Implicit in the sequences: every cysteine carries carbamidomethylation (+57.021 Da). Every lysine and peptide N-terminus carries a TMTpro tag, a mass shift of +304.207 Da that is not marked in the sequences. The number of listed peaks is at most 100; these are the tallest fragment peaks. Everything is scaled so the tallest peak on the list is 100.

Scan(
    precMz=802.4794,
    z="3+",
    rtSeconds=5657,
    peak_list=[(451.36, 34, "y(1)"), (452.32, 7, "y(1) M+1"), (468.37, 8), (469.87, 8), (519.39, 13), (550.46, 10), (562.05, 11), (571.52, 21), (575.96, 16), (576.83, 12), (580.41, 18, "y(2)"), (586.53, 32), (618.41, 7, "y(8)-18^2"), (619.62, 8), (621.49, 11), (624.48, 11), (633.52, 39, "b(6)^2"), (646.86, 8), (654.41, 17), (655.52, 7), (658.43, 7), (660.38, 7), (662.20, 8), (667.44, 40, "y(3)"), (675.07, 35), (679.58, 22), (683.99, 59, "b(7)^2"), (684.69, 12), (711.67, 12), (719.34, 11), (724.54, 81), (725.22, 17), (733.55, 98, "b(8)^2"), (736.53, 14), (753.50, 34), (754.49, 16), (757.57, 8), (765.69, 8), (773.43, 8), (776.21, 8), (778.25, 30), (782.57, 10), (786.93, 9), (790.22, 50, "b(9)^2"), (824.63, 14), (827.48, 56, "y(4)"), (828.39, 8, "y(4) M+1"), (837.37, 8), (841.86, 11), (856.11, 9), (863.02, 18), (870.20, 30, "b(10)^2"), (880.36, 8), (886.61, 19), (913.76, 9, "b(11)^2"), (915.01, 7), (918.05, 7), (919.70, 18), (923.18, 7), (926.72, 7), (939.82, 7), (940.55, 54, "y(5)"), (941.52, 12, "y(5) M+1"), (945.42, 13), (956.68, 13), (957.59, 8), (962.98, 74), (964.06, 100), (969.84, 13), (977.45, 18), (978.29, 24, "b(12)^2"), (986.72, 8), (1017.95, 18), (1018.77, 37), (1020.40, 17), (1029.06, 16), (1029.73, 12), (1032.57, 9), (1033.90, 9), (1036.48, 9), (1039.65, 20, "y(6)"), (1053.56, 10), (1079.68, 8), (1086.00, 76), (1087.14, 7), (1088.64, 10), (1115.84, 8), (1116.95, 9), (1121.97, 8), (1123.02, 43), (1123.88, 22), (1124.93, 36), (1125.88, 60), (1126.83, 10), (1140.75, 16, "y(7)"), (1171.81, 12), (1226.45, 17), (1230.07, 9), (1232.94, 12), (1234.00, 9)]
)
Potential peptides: {"KITNSLTVLCSEK": "99%"}
Mods: only the fixed ones
Monoisotopic mass: 2404.4181 Da
Bonds covered: 7 of 12
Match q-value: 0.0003
Protein: Eukaryotic translation initiation factor 3 subunit J (EIF3J, O75822)
Location: 198-210
Taxon: Homo sapiens
Precursor neutral mass: 2404.416 Da
Order taken from the database: K1-L6

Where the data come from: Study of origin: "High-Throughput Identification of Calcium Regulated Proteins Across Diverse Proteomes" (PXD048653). Material from Homo sapiens was analysed. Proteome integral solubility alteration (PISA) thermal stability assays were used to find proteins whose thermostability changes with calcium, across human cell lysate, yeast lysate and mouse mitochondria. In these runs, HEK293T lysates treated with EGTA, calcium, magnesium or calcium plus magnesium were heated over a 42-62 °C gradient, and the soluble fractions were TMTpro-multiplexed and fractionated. The sample: strain: HEK293T; material: cell lysate, soluble fraction after heating; treatment: thermal gradient 42-62 °C (PISA); fraction: 3. Enzyme: trypsin. MS/MS on Orbitrap Eclipse, fragmentation by CID. Low-resolution MS/MS; allow 0.5 m/z on fragment masses.